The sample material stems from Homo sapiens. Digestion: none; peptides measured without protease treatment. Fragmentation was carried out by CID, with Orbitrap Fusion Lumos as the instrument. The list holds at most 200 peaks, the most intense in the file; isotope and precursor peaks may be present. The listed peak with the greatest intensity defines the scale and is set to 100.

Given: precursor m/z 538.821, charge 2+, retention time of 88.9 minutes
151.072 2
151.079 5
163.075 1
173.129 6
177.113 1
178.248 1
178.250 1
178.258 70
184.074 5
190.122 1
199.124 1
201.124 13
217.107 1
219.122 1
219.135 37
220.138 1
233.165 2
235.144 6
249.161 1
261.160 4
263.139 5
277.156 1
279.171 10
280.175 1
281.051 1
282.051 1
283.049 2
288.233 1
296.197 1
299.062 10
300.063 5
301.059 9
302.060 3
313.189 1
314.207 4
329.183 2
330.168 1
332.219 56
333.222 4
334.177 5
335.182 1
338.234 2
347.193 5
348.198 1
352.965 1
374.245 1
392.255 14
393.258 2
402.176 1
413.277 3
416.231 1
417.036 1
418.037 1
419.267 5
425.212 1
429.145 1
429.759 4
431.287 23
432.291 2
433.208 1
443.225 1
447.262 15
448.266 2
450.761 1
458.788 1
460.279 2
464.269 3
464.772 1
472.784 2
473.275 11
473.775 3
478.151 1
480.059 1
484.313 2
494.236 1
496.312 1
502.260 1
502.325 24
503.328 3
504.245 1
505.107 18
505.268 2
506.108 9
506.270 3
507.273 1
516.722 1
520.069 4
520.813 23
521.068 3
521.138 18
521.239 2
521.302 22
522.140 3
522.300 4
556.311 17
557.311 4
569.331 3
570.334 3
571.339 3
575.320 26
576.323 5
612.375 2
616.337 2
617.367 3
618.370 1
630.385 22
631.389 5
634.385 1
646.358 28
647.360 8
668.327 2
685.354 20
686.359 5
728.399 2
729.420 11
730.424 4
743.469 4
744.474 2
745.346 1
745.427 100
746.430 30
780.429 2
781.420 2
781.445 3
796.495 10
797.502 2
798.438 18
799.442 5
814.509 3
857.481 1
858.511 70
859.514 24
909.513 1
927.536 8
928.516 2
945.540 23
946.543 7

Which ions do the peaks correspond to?
y2 +SL 219.135, y3 +L 332.219, y4 +V 431.287, y5 +A 502.325, y6 +Q 630.385, y7 +I 743.469, y8 +A 814.509, b2 +YV 263.139, b3 +A 334.177, b4 +I 447.262, b5 +Q 575.320, b6 +A 646.358, b7 +V 745.427, b8 +L 858.511, b9 +S 945.540, y2-H2O 201.124, y3-H2O 314.207, y4-H2O 413.277, y5-H2O 484.313, y6-H2O 612.375, y8-H2O 796.495, b7-NH3 728.399, b9-H2O 927.536, b9-NH3 928.516, a2 235.144, a4 419.267, AIQ internal 313.189, y2 iso1 220.138, y3 iso1 333.222, b3 iso1 335.182, y4 iso1 432.291, b4 iso1 448.266, y5 iso1 503.328, b5 iso1 576.323, y6 iso1 631.389, b6 iso1 647.360, y7 iso1 744.474, b7 iso1 746.430, y8-H2O iso1 797.502, b8 iso1 859.514, b9 iso1 946.543

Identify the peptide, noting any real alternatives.
YVAIQAVLSL
How sure: near certain
Other possibilities: -

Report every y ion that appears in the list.
y2, y3, y4, y5, y6, y7 and y8.

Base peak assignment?
Assignment for m/z 745.427: b7, i.e. the first 7 residues (YVAIQAV), charge 1+.